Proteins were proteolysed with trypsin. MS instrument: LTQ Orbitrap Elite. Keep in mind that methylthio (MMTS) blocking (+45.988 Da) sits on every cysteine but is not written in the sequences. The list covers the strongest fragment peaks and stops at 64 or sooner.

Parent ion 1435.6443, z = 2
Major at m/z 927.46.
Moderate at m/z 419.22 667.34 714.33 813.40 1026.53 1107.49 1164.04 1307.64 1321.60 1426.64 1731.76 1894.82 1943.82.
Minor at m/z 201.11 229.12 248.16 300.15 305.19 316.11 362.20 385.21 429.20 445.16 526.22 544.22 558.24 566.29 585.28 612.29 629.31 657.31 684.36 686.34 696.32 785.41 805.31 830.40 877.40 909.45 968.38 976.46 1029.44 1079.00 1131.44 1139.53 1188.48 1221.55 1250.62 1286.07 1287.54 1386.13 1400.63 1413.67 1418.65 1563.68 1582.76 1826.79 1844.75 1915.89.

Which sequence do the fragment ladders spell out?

A precursor at m/z 1435.6443 with charge 2+ means a neutral mass of 2869.274 Da.

Start at 19.018 (water plus a proton) and follow the y series from the C-terminus:
y2 248.16: +229.14 = a mass that would fit K + T
y3 305.19: +57.03 = G
y4 362.20: +57.01 = G
y5 419.22: +57.02 = G
y6 566.29: +147.07 = F
y7 667.34: +101.05 = T
y8 830.40: +163.06 = Y
y9 927.46: +97.06 = P
y10 1026.53: +99.07 = V
y12 1250.62: +224.09 = a mass that would fit H + S
y13 1307.64: +57.02 = G
y15 1582.76: +275.12 = a mass that would fit F + Q, or K + M(+15.99)
y16 1731.76: +149.00 = C(+45.99)
y17 1894.82: +163.06 = Y
Gap between the last y ion and the whole peptide (MH+): 975.46 = a gap of unknown composition

b ions in order from the N-terminus, measured from a proton (1.007):
b2 229.12: +228.11 = a mass that would fit D + L/I, or E + V, or M + P
b3 300.15: +71.03 = A
b4 429.20: +129.05 = E
b5 544.22: +115.02 = D
b6 657.31: +113.09 = L/I
b7 714.33: +57.02 = G
b8 813.40: +99.07 = V
b9 976.46: +163.06 = Y
b10 1139.53: +163.07 = Y
b ion 1844.75: +705.22 = a gap of unknown composition
b ion 1943.82: +99.07 = V

Sequence with mass gaps: <228.11>AEDLGVYYC<275.12>G<224.09>VPYTFGGG<229.14>. Each L may be isoleucine.

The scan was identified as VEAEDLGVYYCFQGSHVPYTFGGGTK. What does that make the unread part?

228.11 Da is VE, whose residues add up to 228.111.
275.12 Da is FQ, whose residues add up to 275.127.
224.09 Da is SH, whose residues add up to 224.091.
229.14 Da is TK, whose residues add up to 229.143.
The peptide's calculated mass is 2869.273 Da.

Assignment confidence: 99%
Annotation: y9 at 927.46, y21++ at 1164.04, y13 at 1307.64, precursor-H2O++ at 1426.64, b7 at 714.33, y16 at 1731.76, y20++ at 1107.49, y10 at 1026.53, b8 at 813.40, y5 at 419.22, y24++ at 1321.60, y17 at 1894.82, b17 at 1943.82, y7 at 667.34, y18++ at 1029.44, y6 at 566.29, y15 at 1582.76, b5 at 544.22, b9 at 976.46, y22++ at 1221.55, b16 at 1844.75, b6 at 657.31, y14-NH3 at 1418.65, b2 at 229.12, y12 at 1250.62, y23++ at 1286.07, b7-H2O at 696.32, y4 at 362.20, y9-H2O at 909.45, b10 at 1139.53, b3 at 300.15, y19++ at 1079.00, b4 at 429.20, internal AED at 316.11, a8 at 785.41, y8 at 830.40, internal EAED at 445.16, b5-H2O at 526.22, a6 at 629.31, a7 at 686.34, internal DLGV at 385.21, y3 at 305.19, y2 at 248.16